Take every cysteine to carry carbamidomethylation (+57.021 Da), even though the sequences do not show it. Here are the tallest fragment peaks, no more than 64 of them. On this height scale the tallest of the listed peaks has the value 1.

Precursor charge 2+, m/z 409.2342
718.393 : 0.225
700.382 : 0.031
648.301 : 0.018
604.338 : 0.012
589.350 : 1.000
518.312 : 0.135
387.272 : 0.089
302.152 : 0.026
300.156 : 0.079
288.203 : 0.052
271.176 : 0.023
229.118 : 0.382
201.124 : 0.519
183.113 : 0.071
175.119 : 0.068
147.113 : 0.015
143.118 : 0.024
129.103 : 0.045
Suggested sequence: VEAMVIR
Chance of being right: 99%
PTMs: none; Elemental formula: C35H64N10O10S; Calculated mass: 816.4528 Da; Mass error: +1.3 ppm; Matched intensity: 93%; From protein: Cytoplasmic dynein 2 intermediate chain 2 (DYNC2I2, Q96EX3); Residues: 115-121; Residues the ladder does not order: none
Ion assignments:
175.119,y1
288.203,y2
387.272,y3
518.312,y4
589.350,y5
718.393,y6
229.118,b2
300.156,b3
271.176,y2-NH3
700.382,y6-H2O
201.124,a2
302.152,internal-AMV

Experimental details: The analysed material came from Homo sapiens. Digestion of the proteins employed trypsin. Note that fragmentation was by HCD.